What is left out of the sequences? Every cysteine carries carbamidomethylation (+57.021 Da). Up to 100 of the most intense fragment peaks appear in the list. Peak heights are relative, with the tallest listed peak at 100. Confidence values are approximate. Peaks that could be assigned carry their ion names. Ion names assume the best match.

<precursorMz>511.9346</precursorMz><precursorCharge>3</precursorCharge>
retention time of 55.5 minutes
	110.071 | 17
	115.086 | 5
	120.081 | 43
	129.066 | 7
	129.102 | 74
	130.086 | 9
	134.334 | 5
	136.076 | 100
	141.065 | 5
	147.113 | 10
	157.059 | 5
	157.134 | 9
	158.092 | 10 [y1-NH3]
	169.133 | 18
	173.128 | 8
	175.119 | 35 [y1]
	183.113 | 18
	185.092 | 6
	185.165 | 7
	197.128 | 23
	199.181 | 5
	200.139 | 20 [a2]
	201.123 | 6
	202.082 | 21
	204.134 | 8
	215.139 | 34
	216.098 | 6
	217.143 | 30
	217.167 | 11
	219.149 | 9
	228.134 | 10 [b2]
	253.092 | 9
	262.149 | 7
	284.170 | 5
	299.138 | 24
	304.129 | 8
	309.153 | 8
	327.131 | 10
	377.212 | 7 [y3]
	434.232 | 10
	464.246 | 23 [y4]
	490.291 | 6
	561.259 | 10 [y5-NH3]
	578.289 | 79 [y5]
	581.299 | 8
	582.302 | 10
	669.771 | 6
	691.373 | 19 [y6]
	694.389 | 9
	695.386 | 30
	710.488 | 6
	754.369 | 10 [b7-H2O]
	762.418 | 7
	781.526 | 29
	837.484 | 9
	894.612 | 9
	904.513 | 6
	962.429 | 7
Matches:
* QVQSLTDALNSTTR	firm, 99%
Formula: C62H108N20O25
Mass error: +1.6 ppm
Intensity explained: 24%
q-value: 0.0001
Source protein: ABC transporter ATP-binding protein (IGS65_003585, A0AAX1K4C0)
Protein's organism: Streptococcus mutans

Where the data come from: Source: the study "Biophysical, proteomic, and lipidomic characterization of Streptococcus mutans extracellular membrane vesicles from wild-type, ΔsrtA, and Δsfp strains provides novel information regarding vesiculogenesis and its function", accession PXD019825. Material from Streptococcus mutans serotype C was analysed. The sample: material: cytoplasmic membrane; medium: Terleckyj defined medium; genotype: srtA deletion. The proteins underwent trypsin digestion. Spectra from Q Exactive HF.